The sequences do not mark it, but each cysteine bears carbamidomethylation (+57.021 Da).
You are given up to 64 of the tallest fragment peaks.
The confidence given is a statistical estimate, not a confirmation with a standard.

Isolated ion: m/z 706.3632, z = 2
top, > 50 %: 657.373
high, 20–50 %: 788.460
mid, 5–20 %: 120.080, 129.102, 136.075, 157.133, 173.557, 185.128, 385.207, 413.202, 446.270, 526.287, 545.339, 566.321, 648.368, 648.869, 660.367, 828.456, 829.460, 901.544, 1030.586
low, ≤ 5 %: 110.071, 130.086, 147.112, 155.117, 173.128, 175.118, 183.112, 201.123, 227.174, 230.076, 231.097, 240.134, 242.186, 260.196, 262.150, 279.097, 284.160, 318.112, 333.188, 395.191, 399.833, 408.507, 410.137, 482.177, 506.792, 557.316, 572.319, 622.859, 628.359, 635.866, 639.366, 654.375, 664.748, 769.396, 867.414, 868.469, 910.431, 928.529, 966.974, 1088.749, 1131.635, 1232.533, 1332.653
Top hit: S[+79.9663]LTEIKDVLASR
P(correct): 99%
PTMs: phosphorylation on S1; Formula: C57H103N16O23P; Precursor error: -0.1 ppm; Share of listed intensity explained: 63%; Bond coverage: 11 of 11
Explained peaks: 657.373 [precursor-H3PO4++], 788.460 [y7], 901.544 [y8], 660.367 [y6], 413.202 [b4-H3PO4], 157.133 [int LA-CO], 1030.586 [y9], 545.339 [y5], 566.321 [y10++], 185.128 [int LA], 385.207 [b7-H3PO4++], 526.287 [b5-H3PO4], 446.270 [y4], 175.118 [y1], 622.859 [y11++], 284.160 [b3-H3PO4], 333.188 [y3], 231.097 [int TE], 1131.635 [y10], 557.316 [y10-H2O++], 868.469 [b8-H3PO4], 183.112 [b2-H3PO4], 242.186 [int IK], 654.375 [b6-H3PO4], 506.792 [y9-H2O++], 262.150 [y2]

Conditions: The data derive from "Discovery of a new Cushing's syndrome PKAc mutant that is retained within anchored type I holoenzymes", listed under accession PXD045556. The study covers Escherichia coli and Homo sapiens. Conditions of this sample: material: purified recombinant PKA catalytic subunit; genotype: PKAc W196G; method: nano-LC C18, Orbitrap Fusion, HCD DDA.